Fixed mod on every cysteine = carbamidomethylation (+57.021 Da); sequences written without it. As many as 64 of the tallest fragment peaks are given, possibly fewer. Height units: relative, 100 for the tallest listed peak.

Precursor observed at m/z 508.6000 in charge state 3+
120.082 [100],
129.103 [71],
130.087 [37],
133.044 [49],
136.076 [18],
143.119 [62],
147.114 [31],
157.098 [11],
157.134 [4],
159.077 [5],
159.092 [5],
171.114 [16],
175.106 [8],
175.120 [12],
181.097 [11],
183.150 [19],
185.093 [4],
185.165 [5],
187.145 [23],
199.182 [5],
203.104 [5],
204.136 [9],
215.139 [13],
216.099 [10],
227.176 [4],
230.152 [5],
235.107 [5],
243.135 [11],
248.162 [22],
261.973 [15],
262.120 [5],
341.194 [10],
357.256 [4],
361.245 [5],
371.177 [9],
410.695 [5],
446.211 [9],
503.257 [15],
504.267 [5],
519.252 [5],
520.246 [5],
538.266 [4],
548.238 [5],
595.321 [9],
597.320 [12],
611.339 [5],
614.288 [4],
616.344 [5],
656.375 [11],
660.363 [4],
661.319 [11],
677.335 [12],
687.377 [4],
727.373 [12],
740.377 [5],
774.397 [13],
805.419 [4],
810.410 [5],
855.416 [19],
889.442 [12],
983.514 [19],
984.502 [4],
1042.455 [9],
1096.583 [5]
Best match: GLCPLKDESYLTK
Confidence: near certain, 99%
Elemental formula: C67H110N16O22S; Calculated mass: 1522.7701 Da; Matched intensity: 47%; Backbone bonds with an ion: 10 of 12; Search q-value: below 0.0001; Residues whose order the peaks leave open: G1-L2, S9-Y10
Annotation: 129.103: y1-H2O; 130.087: y1-NH3; 133.044: Imm-C(cam); 136.076: Imm-Y; 143.119: a2; 147.114: y1; 171.114: b2; 230.152: y2-H2O; 248.162: y2; 361.245: y3; 371.177: int(LCP); 597.320: y10²⁺; 611.339: y5; 677.335: y11²⁺; 740.377: y6; 855.416: y7; 983.514: y8; 1096.583: y9

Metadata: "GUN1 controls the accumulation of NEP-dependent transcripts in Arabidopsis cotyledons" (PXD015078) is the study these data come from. The sample is from Arabidopsis thaliana. Sample conditions: strain: Col-0; genotype: wild type; material: seedlings (cotyledons); treatment: lincomycin; time: 6 days after sowing; extract: soluble protein fraction. Enzyme used for proteolysis: trypsin. Instrument: Q Exactive.